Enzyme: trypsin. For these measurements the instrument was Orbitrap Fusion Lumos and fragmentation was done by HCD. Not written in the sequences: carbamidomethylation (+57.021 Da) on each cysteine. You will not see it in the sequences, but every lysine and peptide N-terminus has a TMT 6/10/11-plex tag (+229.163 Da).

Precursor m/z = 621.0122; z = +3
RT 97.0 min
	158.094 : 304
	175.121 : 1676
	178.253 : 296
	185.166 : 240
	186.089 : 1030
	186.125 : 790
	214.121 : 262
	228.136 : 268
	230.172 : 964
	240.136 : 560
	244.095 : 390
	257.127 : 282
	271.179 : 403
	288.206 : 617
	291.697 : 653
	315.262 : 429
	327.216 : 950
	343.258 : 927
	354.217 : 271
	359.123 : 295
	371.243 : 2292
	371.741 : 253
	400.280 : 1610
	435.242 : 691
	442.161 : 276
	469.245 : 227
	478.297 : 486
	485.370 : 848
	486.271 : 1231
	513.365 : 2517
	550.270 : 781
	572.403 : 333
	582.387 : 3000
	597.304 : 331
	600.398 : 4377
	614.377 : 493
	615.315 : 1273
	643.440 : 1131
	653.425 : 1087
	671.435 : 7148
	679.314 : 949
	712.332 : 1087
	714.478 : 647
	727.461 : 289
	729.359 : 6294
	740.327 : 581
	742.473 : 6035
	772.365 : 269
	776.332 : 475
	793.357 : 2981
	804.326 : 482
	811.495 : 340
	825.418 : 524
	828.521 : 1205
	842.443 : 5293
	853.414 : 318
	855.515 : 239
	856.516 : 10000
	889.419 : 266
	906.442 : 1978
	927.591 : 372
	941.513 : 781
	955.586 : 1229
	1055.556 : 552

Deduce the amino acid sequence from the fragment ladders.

Precursor neutral mass is 1860.015 Da (m/z 621.0122, charge state 3+).

y series, C-terminal residue first, counted from water plus a proton (19.018):
y1 175.121: +156.103 = R
y2 288.206: +113.085 = L/I
y3 435.242: +147.036 = M(+15.99)
y4 550.270: +115.028 = D
y5 679.314: +129.044 = E
y6 793.357: +114.043 = N
y7 906.442: +113.085 = L/I
Difference between MH+ and the last y ion: 954.58 = residues not identified by this step

From the N-terminus, the b series, with one proton (1.007) as its origin:
b1 343.258: +342.251 = L/I with the terminal +229.16
b2 400.280: +57.022 = G
b3 513.365: +113.085 = L/I
b4 600.398: +87.033 = S
b5 671.435: +71.037 = A
b6 742.473: +71.038 = A
b7 856.516: +114.043 = N
b8 955.586: +99.070 = V

The match is IGISAANVLNEDM[Oxidation]IR (calculated mass 1859.998 Da). The mass differences alone cannot distinguish L from I.

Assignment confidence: 99%
Peak identities: y1 175.121, y2 288.206, y3 435.242, y4 550.270, y5 679.314, y6 793.357, y7 906.442, b1 343.258, b2 400.280, b3 513.365, b4 600.398, b5 671.435, b6 742.473, b7 856.516, b8 955.586, y1-NH3 158.094, y2-NH3 271.179, y3-CH4SO 371.243, y4-CH4SO 486.271, y5-CH4SO 615.315, y6-CH4SO 729.359, y6-NH3 776.332, y7-CH4SO 842.443, y7-NH3 889.419, y8-CH4SO 941.513, y9-CH4SO 1055.556, b4-H2O 582.387, b5-H2O 653.425, a1 315.262, a3 485.370, a4 572.403, a5 643.440, a6 714.478, a7 828.521, a8 927.591, AN internal 186.089, NV-CO internal 186.125, NV internal 214.121, LN internal 228.136, NE internal 244.095, AAN internal 257.127, NED internal 359.123, intact tag 230.172